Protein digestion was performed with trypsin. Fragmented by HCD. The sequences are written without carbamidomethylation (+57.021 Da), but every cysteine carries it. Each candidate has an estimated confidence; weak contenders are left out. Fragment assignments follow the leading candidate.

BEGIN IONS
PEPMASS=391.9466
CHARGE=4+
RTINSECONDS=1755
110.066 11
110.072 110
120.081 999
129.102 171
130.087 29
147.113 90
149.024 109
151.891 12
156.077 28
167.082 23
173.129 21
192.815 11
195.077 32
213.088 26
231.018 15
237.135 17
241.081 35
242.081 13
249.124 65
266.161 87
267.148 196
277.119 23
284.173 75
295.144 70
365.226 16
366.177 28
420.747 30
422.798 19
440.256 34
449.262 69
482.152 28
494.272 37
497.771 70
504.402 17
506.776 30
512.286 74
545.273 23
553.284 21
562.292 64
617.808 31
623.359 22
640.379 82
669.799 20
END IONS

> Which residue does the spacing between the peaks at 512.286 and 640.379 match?
The residue mass of lysine (K) is 128.095, which matches the gap of 128.093.

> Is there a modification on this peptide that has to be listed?
Nope.

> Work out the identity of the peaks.
147.113 → y1
284.173 → y2
512.286 → y4
640.379 → y5
420.747 → y7^2+
449.262 → y8^2+
506.776 → y9^2+
295.144 → b2
129.102 → y1-H2O
130.087 → y1-NH3
266.161 → y2-H2O
494.272 → y4-H2O
623.359 → y5-NH3
440.256 → y8-H2O^2+
497.771 → y9-H2O^2+
562.292 → y10-H2O^2+
267.148 → a2
237.135 → internal VH
249.124 → internal FE-CO
277.119 → internal FE
366.177 → internal EVH
110.072 → imm H
120.081 → imm F

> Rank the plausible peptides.
FFEEDGSLKEVHK (confident, 99%)

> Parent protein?
BRCA1-A complex subunit Abraxas 1 (ABRAXAS1, Q6UWZ7), residues 202 to 214.

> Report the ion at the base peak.
m/z 120.081 corresponds to imm F, i.e. the immonium ion of phenylalanine.

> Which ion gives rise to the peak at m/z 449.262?
m/z 449.262 is y8^2+: the last 8 residues (GSLKEVHK), charge 2+.